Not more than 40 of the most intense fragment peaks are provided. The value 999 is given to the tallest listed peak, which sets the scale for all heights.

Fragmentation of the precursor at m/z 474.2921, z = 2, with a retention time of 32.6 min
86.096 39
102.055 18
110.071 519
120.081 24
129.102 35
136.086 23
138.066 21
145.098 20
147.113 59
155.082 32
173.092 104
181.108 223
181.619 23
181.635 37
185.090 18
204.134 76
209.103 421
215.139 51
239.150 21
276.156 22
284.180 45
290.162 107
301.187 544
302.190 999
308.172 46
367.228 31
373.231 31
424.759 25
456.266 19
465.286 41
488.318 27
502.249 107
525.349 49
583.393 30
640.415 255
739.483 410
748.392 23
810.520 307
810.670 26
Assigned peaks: y2 = 215.139, y5 = 583.393, y6 = 640.415, y7 = 739.483, y8 = 810.520, b2 = 209.103, b3 = 308.172, b7++ = 367.228, b3-H2O = 290.162, a2 = 181.108, precursor-H2O++ = 465.286, imm L/I = 86.096, imm H = 110.071
ID: HAVGLVRPV
Estimated confidence: 0.99
Other candidates: none
Modified residues: none
Formula: C43H74N14O10
Theoretical neutral mass: 946.5712 Da
Precursor mass error: -1.7 ppm
Cleavages seen: 5 of 8
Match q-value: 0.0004
Neutral mass: 946.570 Da
Termini: one end was not made by the enzyme
Order not shown by the fragments: L5-R7, P8-V9

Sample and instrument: The sample was taken from Arabidopsis thaliana. Recorded for this sample: genotype: DCS2 overexpression (YFP tag); treatment: immunoprecipitation bait DCS2 (YFP tag). The digestion used trypsin. The measurements used Orbitrap Fusion as the mass spectrometer and HCD for fragmentation.